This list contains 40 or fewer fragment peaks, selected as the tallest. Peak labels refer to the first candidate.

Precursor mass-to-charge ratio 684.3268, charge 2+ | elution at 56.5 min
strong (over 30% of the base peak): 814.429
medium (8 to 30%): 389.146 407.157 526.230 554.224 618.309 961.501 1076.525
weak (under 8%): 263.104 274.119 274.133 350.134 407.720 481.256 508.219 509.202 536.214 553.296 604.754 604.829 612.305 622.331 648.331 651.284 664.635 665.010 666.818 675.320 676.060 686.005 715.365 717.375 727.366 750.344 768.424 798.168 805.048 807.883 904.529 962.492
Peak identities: y6 at 618.309, y7 at 717.375, y8 at 814.429, y8²⁺ at 407.720, y9 at 961.501, y9²⁺ at 481.256, y10 at 1076.525, y11²⁺ at 612.305, b4 at 407.157, b5 at 554.224, b6 at 651.284, b7 at 750.344, b3-H2O at 274.119, b4-H2O at 389.146, b5-H2O at 536.214, a5 at 526.230, p-H2O²⁺ at 675.320, internal FD at 263.104, internal SFD at 350.134, internal PVGDAI at 553.296
First choice: GSFDFPVGDAIS(fo)K
Probability: 85%
Modifications: formylation on S12; Formula: C62H90N14O21; Error: -1.1 ppm; Residues whose order the peaks leave open: G1-S2, G8-K13

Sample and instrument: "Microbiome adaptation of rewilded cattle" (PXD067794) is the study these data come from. The sample analysed here came from Bos taurus. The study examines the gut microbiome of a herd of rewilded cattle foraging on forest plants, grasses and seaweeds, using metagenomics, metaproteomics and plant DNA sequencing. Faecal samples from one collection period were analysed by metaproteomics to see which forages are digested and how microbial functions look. Experimental condition: material: feces; setting: rewilded free-ranging herd, forest and coastal foraging; extract: microbial cell protein, in-gel tryptic digest. The proteins had been digested by trypsin. Instrument used: timsTOF Pro.